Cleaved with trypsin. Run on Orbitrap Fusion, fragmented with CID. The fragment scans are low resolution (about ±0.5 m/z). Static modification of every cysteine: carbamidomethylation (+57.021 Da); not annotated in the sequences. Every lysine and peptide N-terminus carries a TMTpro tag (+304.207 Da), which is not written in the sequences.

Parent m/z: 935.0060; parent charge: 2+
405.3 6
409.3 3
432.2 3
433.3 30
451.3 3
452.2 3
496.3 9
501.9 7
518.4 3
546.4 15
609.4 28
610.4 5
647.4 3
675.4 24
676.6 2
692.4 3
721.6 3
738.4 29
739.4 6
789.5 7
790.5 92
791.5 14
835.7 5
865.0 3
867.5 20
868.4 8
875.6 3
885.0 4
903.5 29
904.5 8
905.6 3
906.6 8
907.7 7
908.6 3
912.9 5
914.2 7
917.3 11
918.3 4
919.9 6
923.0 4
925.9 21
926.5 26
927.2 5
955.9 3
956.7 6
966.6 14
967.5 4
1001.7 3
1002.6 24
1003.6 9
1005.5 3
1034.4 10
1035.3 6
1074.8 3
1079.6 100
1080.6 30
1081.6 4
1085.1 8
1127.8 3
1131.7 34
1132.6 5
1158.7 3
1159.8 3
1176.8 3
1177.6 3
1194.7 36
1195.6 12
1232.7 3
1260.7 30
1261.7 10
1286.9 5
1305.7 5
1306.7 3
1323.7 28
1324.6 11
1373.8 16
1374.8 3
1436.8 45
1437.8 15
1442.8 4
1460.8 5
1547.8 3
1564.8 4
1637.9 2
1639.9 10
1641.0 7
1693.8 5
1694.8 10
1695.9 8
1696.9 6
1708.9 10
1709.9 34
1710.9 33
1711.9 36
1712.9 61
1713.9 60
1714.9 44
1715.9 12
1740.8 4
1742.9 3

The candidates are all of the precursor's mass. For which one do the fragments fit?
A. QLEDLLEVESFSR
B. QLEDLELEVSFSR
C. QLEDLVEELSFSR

The answer is QLEDLVEELSFSR, option C.

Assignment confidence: 99%
Peak labels:
m/z 405.3: a1
m/z 409.3: y3
m/z 433.3: b1
m/z 496.3: y4
m/z 518.4: a2
m/z 546.4: b2
m/z 609.4: y5
m/z 610.4: y5 M+1
m/z 647.4: a3
m/z 675.4: b3
m/z 676.6: b3 M+1
m/z 738.4: y6
m/z 739.4: y6 M+1
m/z 790.5: b4
m/z 791.5: b4 M+1
m/z 867.5: y7
m/z 868.4: y7 M+1
m/z 875.6: a5
m/z 903.5: b5
m/z 904.5: b5 M+1
m/z 925.9: p-H2O++
m/z 966.6: y8
m/z 967.5: y8 M+1
m/z 1002.6: b6
m/z 1003.6: b6 M+1
m/z 1079.6: y9
m/z 1080.6: y9 M+1
m/z 1131.7: b7
m/z 1132.6: b7 M+1
m/z 1194.7: y10
m/z 1195.6: y10 M+1
m/z 1232.7: a8
m/z 1260.7: b8
m/z 1261.7: b8 M+1
m/z 1305.7: y11-H2O
m/z 1323.7: y11
m/z 1324.6: y11 M+1
m/z 1373.8: b9
m/z 1374.8: b9 M+1
m/z 1436.8: y12
m/z 1437.8: y12 M+1
m/z 1442.8: b10-H2O
m/z 1460.8: b10
m/z 1694.8: b12
m/z 1695.9: b12 M+1